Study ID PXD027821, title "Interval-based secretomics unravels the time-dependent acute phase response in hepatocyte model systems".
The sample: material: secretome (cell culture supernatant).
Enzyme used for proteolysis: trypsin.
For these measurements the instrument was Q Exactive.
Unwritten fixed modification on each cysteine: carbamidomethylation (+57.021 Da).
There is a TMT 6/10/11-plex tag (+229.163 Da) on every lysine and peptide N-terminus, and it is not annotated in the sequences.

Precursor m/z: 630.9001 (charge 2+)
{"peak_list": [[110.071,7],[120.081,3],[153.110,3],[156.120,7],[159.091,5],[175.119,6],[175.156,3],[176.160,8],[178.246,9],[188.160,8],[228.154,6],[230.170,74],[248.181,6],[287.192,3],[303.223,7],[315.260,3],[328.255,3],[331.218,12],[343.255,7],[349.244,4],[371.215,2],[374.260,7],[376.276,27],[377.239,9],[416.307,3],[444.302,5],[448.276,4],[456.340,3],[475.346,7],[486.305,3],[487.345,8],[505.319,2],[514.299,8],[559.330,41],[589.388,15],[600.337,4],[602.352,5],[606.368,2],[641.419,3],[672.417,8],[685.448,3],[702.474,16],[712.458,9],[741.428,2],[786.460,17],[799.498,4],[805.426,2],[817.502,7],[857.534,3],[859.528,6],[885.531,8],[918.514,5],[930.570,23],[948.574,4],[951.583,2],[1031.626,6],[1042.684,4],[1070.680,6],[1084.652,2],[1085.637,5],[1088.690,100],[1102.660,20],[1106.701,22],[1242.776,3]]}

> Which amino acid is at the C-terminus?
That is lysine (K).

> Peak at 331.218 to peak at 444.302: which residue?
The residue matching the gap of 113.084 is leucine or isoleucine (L/I), residue mass 113.084.

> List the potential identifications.
1. TLDINVK | 99%

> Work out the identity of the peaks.
- 376.276: y1 +K
- 475.346: y2 +V
- 589.388: y3 +N
- 702.474: y4 +I
- 817.502: y5 +D
- 331.218: b1 +T
- 444.302: b2 +L
- 559.330: b3 +D
- 672.417: b4 +I
- 786.460: b5 +N
- 885.531: b6 +V
- 685.448: y4-NH3
- 799.498: y5-H2O
- 303.223: a1
- 416.307: a2
- 857.534: a6
- 230.170: cleaved tag